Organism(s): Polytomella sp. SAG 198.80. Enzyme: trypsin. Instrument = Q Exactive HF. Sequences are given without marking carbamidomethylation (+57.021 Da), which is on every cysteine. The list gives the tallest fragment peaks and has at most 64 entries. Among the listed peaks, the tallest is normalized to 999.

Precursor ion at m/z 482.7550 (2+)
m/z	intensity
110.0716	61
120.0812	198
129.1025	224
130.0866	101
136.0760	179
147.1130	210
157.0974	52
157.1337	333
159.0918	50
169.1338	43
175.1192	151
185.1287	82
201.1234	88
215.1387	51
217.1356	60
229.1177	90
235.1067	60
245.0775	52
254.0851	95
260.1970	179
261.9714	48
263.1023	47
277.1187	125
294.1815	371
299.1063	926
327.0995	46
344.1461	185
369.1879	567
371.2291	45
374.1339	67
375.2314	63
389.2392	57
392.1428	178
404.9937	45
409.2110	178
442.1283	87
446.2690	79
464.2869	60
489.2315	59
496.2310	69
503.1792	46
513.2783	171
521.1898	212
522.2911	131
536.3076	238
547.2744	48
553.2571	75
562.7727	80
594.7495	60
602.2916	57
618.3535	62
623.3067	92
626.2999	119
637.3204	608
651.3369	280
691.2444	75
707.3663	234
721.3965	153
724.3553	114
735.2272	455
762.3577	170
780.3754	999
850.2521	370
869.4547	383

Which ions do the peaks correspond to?
147.1130 y(1) | 260.1970 y(2) | 389.2392 y(3) | 536.3076 y(4) | 651.3369 y(5) | 780.3754 y(6) | 185.1287 b(2) | 129.1025 y(1)-H2O | 130.0866 y(1)-NH3 | 371.2291 y(3)-H2O | 157.1337 a(2) | 374.1339 EDF-H2O internal | 392.1428 EDF internal | 521.1898 EDFE internal | 120.0812 imm. F

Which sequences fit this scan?
#1 AIEDFELK	99%

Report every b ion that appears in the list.
b2.

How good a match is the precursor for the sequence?
That is an error of +4.3 ppm, since the calculated m/z is 482.7529.

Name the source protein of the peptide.
G10 protein (PPAR00522_LOCUS13243, A0A7S0V5F3, Polytomella parva), residues 22 to 29.